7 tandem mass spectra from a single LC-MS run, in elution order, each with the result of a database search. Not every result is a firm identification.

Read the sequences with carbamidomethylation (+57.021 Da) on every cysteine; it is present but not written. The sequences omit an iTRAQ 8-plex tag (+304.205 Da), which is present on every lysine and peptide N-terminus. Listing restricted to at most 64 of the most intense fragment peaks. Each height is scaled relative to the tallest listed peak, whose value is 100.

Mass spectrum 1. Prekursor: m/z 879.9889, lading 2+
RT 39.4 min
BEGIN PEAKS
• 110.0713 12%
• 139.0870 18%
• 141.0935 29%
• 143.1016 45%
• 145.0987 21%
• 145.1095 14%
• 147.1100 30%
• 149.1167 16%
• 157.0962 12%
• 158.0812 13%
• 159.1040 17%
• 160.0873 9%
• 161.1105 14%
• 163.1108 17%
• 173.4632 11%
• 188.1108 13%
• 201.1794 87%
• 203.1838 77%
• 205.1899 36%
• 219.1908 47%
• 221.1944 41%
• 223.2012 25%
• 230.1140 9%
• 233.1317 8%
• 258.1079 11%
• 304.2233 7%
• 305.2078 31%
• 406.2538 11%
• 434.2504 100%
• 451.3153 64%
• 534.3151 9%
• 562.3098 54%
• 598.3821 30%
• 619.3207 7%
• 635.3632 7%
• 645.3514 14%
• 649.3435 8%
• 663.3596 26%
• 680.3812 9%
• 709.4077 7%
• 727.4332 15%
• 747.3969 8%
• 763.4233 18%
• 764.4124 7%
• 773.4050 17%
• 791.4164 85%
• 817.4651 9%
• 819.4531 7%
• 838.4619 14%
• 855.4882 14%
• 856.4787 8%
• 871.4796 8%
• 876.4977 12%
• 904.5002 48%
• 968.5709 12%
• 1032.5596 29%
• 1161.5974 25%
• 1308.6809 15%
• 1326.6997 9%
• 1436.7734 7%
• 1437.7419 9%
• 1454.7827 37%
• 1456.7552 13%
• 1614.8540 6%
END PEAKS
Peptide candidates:
1. EQTQIQEFK (99%)
Formula: C64[13C]14H127N19[15N]2O24 | Error: -8.0 ppm | Precursor neutral mass: 1757.963 Da
Peaks accounted for: 230.11 -> int QT; 258.11 -> int QE; 406.25 -> a(1); 434.25 -> b(1); 451.32 -> y(1); 534.32 -> a(2); 562.31 -> b(2); 598.38 -> y(2); 635.36 -> a(3); 645.35 -> b(3)-H2O; 663.36 -> b(3); 709.41 -> y(3)-H2O; 727.43 -> y(3); 763.42 -> a(4); 773.41 -> b(4)-H2O; 791.42 -> b(4); 838.46 -> y(4)-NH3; 855.49 -> y(4); 871.48 -> prec-NH3^2+; 904.50 -> b(5); 968.57 -> y(5); 1032.56 -> b(6); 1161.60 -> b(7); 1308.68 -> b(8)

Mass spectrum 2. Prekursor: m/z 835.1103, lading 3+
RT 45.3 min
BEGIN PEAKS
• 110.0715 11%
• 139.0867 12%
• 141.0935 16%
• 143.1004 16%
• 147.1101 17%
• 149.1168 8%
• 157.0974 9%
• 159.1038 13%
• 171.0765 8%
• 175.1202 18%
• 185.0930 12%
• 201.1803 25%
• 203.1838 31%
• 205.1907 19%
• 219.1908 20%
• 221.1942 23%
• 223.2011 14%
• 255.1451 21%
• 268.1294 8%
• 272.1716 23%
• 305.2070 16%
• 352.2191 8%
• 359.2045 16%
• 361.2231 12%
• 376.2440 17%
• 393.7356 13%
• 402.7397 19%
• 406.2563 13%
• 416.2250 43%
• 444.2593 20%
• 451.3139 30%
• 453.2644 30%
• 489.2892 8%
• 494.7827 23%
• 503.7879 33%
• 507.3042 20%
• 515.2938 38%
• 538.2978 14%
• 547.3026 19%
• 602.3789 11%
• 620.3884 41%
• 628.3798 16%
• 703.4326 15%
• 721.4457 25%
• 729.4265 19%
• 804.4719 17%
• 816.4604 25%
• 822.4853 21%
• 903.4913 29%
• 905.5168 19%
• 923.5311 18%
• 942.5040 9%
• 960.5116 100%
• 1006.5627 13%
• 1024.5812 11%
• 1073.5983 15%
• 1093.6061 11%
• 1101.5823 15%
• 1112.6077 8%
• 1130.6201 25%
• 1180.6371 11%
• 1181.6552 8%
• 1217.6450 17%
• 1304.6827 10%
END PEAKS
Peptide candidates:
1. TTITTTTSSSSGLGSSTIVGSPR at M+1 (99%)
Formula: C96[13C]7H180N29[15N]O41 | Protein's organism: Sus scrofa | Precursor neutral mass: 2502.309 Da (M+1 peak)
Peaks accounted for: 157.10 -> int VG; 175.12 -> y(1); 185.09 -> int SP; 255.15 -> y(2)-NH3; 272.17 -> y(2); 359.20 -> y(3); 406.26 -> b(1); 416.23 -> y(4); 489.29 -> b(2)-H2O; 507.30 -> b(2); 515.29 -> y(5); 602.38 -> b(3)-H2O; 620.39 -> b(3); 628.38 -> y(6); 703.43 -> b(4)-H2O; 721.45 -> b(4); 729.43 -> y(7); 804.47 -> b(5)-H2O; 816.46 -> y(8); 822.49 -> b(5); 903.49 -> y(9); 905.52 -> b(6)-H2O; 923.53 -> b(6); 942.50 -> y(10)-H2O; 960.51 -> y(10); 1006.56 -> b(7)-H2O; 1024.58 -> b(7); 1073.60 -> y(11); 1093.61 -> b(8)-H2O; 1112.61 -> y(12)-H2O; 1130.62 -> y(12); 1180.64 -> b(9)-H2O; 1217.65 -> y(13); 1304.68 -> y(14)

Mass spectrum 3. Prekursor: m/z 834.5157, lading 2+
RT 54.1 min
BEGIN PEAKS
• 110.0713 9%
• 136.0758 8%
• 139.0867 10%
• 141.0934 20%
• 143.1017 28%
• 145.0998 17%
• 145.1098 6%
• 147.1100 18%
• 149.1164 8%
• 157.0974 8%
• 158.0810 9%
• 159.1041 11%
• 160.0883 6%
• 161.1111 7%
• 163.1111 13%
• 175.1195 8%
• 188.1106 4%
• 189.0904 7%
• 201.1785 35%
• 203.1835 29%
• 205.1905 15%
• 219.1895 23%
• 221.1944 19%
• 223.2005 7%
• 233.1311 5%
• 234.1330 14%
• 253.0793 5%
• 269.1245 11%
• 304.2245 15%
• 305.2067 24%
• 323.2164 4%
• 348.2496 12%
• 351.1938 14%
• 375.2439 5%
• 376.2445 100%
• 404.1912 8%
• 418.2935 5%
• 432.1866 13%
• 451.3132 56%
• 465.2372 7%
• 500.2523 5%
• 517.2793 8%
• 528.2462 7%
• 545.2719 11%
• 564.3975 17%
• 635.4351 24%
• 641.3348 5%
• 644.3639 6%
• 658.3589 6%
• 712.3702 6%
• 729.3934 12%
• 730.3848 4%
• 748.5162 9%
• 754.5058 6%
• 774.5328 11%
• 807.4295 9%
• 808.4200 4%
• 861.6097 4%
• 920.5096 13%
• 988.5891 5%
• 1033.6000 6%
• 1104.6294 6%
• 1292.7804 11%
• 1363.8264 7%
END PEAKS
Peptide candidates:
1. APGNYLIAIK (99%)
Formula: C64[13C]14H130N18[15N]2O19 | Error: -3.8 ppm | Precursor neutral mass: 1667.017 Da
Peaks accounted for: 136.08 -> imm Y; 269.12 -> int PGN; 348.25 -> a(1); 376.24 -> b(1); 432.19 -> int PGNY; 451.31 -> y(1); 545.27 -> int PGNYL; 564.40 -> y(2); 635.44 -> y(3); 644.36 -> b(4); 748.52 -> y(4); 807.43 -> b(5); 861.61 -> y(5); 920.51 -> b(6); 1033.60 -> b(7); 1104.63 -> b(8); 1292.78 -> y(9)

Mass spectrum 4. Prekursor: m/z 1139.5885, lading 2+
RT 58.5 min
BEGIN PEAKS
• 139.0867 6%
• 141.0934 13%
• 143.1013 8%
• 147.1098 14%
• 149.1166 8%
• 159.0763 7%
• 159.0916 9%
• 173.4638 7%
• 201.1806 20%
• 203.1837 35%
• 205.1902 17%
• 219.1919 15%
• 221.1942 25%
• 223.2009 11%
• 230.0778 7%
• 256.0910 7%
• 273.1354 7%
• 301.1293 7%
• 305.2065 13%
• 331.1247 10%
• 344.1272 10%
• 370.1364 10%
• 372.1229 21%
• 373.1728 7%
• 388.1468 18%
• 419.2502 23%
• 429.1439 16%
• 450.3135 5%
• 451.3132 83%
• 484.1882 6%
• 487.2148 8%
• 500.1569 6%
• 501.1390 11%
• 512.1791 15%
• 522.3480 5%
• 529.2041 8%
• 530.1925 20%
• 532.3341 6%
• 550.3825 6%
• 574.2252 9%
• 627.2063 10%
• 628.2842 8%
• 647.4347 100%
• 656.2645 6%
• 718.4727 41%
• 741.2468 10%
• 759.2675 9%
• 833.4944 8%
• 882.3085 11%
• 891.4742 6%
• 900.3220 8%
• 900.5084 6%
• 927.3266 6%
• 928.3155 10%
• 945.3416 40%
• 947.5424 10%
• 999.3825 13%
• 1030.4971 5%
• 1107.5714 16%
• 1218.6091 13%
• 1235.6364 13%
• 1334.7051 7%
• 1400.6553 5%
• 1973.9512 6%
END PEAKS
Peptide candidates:
1. NLTEEMAGLDENIAK, carrying a sodium ion in place of a proton (+21.982 Da) at an undetermined site (40%)
2. none of these (60%)
Precursor neutral mass: 2277.162 Da
Peaks accounted for: 419.25 -> b(1); 451.31 -> y(1); 522.35 -> y(2); 532.33 -> b(2); 891.47 -> b(5); 900.51 -> y(5)

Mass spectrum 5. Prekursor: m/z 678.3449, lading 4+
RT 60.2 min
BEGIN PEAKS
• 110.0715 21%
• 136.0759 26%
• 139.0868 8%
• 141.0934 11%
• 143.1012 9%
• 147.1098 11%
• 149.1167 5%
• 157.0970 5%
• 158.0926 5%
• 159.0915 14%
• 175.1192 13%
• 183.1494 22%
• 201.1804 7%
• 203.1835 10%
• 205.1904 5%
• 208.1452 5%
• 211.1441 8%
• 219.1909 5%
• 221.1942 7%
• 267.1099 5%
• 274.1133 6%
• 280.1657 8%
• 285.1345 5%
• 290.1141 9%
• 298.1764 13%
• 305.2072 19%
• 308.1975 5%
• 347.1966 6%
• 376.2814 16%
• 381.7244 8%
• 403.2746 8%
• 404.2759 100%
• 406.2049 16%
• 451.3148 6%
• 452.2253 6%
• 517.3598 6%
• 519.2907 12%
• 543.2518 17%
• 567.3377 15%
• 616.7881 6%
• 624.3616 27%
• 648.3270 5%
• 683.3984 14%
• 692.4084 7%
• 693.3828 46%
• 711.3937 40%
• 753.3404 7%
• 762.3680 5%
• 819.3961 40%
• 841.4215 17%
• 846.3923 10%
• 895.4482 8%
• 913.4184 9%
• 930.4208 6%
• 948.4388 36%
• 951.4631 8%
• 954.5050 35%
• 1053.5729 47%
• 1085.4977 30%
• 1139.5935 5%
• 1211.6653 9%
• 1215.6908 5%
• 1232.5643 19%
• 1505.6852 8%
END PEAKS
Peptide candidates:
1. VYGSPPISVSWFHEGNEISSGR at M+1 (99%)
Formula: C115[13C]7H181N32[15N]O37 | Protein's organism: Sus scrofa | Precursor neutral mass: 2709.350 Da (M+1 peak)
Peaks accounted for: 110.07 -> imm H; 136.08 -> imm Y; 158.09 -> y(1)-NH3; 159.09 -> imm W; 175.12 -> y(1); 183.15 -> int PI-CO; 211.14 -> int PI; 267.11 -> int HE; 280.17 -> int PIS-H2O; 285.13 -> int FH; 298.18 -> int PIS; 308.20 -> int PPI; 376.28 -> a(1); 404.28 -> b(1); 406.20 -> y(4); 519.29 -> y(5); 543.25 -> y(10)^2+; 567.34 -> b(2); 616.79 -> y(11)^2+; 624.36 -> b(3); 648.33 -> y(6); 683.40 -> a(4); 693.38 -> b(4)-H2O; 711.39 -> b(4); 753.34 -> y(13)^2+; 762.37 -> y(7); 819.40 -> y(8); 846.39 -> y(15)^2+; 930.42 -> y(9)-H2O; 948.44 -> y(9); 951.46 -> y(17)^2+; 1085.50 -> y(10); 1232.56 -> y(11); 1505.69 -> y(13)

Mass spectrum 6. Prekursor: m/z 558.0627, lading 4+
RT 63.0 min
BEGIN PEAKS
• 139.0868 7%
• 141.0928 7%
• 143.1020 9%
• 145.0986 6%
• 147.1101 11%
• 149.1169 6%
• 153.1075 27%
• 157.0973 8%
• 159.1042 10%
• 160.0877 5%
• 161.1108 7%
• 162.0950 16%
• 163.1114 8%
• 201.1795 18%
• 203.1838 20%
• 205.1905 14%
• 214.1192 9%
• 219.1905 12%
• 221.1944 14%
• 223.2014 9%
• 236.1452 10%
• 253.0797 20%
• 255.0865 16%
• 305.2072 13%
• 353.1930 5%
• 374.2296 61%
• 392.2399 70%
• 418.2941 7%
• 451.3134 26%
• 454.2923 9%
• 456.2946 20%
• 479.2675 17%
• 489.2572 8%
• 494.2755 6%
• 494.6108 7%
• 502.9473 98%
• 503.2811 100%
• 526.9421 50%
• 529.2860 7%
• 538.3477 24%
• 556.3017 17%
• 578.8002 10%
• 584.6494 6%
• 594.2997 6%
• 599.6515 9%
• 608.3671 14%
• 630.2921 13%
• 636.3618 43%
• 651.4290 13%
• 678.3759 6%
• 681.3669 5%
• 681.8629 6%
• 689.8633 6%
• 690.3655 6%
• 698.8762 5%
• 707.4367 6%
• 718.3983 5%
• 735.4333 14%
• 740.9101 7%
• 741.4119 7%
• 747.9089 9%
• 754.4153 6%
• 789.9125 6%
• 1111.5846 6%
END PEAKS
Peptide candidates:
1. SPFVVNVAPPLDLSK, carrying a calcium ion in place of two protons (+37.947 Da) at an undetermined site (90%)
Precursor neutral mass: 2228.222 Da
Peaks accounted for: 392.24 -> b(1); 451.31 -> y(1); 538.35 -> y(2); 556.30 -> y(7)^2+; 608.37 -> a(3); 636.36 -> b(3); 651.43 -> y(3); 689.86 -> y(10)-NH3^2+; 690.37 -> y(10)-NH3^2+ isotope; 707.44 -> a(4); 735.43 -> b(4); 747.91 -> y(11)^2+; 1111.58 -> y(7)

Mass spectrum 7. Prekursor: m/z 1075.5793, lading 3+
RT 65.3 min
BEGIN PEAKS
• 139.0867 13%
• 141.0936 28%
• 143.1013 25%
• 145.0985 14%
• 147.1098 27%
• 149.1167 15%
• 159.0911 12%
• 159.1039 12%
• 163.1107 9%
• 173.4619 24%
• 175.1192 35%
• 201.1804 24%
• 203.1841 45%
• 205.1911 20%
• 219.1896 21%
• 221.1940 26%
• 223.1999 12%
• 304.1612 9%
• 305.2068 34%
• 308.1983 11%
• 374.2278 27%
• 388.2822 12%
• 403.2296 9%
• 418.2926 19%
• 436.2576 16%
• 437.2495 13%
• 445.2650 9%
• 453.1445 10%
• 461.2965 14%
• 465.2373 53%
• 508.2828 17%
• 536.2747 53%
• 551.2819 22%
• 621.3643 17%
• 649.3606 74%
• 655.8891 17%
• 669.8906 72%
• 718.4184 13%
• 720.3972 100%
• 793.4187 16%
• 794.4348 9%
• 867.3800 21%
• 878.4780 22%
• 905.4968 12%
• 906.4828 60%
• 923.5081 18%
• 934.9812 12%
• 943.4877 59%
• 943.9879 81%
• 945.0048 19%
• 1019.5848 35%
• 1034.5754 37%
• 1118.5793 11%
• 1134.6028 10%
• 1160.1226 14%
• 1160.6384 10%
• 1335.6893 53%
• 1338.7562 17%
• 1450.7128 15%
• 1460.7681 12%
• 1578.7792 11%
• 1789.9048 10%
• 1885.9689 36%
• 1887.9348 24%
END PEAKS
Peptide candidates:
1. CALAWKPPLQDGGSDIINYIVER at M+1 (99%)
Formula: C131[13C]14H231N37[15N]2O41S | Precursor neutral mass: 3223.716 Da (M+1 peak)
Peaks accounted for: 159.09 -> imm W; 175.12 -> y(1); 304.16 -> y(2); 308.20 -> int PPL; 403.23 -> y(3); 436.26 -> int PPLQ; 437.25 -> a(1); 465.24 -> b(1); 508.28 -> a(2); 536.27 -> b(2); 551.28 -> int PPLQD; 621.36 -> a(3); 649.36 -> b(3); 669.89 -> b(6)^2+; 718.42 -> b(7)^2+; 720.40 -> b(4); 793.42 -> y(6); 878.48 -> a(5); 906.48 -> b(5); 934.98 -> y(17)-NH3^2+; 943.49 -> y(17)^2+; 943.99 -> y(17)^2+ isotope; 1019.58 -> y(8); 1134.60 -> y(9); 1335.69 -> y(12); 1338.76 -> b(6); 1450.71 -> y(13); 1460.77 -> b(21)^2+; 1578.78 -> y(14); 1885.97 -> y(17)

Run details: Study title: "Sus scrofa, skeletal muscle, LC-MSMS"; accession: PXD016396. Organism of origin: Sus scrofa domesticus. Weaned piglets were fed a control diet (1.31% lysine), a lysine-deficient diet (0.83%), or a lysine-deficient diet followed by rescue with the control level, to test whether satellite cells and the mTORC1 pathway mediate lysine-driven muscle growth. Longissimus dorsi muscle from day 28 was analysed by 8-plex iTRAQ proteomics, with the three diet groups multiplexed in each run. The sample: run type: fraction series; strain: Duroc x Landrace x Large White crossbred; material: longissimus dorsi skeletal muscle; multiplexed diets: control (1.31% lysine), lysine deficiency (0.83% lysine), lysine rescue, pooled reference; fraction: 8. The digest was prepared with trypsin. MS/MS on Orbitrap Fusion, fragmentation by HCD.